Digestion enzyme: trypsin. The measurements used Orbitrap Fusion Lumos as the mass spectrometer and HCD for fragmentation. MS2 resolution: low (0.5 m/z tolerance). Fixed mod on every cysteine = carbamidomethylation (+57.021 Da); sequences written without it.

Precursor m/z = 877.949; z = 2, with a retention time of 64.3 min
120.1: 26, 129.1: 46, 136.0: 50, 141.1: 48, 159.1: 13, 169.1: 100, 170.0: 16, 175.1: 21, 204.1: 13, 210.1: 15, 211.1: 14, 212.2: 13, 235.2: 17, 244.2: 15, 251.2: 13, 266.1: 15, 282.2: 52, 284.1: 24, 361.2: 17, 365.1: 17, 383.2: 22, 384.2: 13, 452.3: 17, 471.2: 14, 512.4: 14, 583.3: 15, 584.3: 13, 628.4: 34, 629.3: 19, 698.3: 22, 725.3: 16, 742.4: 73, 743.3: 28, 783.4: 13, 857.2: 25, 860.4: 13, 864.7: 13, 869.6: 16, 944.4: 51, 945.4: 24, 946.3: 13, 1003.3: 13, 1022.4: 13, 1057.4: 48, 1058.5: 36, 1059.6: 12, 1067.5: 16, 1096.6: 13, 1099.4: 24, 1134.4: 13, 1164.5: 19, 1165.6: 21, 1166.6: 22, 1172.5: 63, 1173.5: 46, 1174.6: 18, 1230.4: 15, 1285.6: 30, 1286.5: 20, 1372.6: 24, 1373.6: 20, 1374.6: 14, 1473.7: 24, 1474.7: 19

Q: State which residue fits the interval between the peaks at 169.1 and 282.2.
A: The gap comes to 113.1. The residue that fits is leucine or isoleucine (L/I), residue mass 113.1.

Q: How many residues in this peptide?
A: The peptide is 17 residues long.

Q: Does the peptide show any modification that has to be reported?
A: No, none to report.

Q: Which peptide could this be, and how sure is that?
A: PALTSLDLSDNPGLGER, very high

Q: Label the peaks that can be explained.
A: 169.1 (b2), 742.4 (y7), 1172.5 (y11), 282.2 (b3), 944.4 (y9), 141.1 (a2), 1057.4 (y10), 1173.5 (y11 iso1), 1058.5 (y10 iso1), 628.4 (y6), 1285.6 (y12), 743.3 (y7 iso1), 857.2 (y8), 1372.6 (y13), 945.4 (y9 iso1), 1473.7 (y14), 383.2 (b4), 698.3 (b7), 175.1 (y1), 1286.5 (y12 iso1), 1373.6 (y13 iso1), 1474.7 (y14 iso1), 361.2 (y3), 452.3 (b5-H2O), 365.1 (b4-H2O), 725.3 (y7-NH3), 583.3 (b6), 783.4 (a8)

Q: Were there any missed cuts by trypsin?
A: The peptide contains none.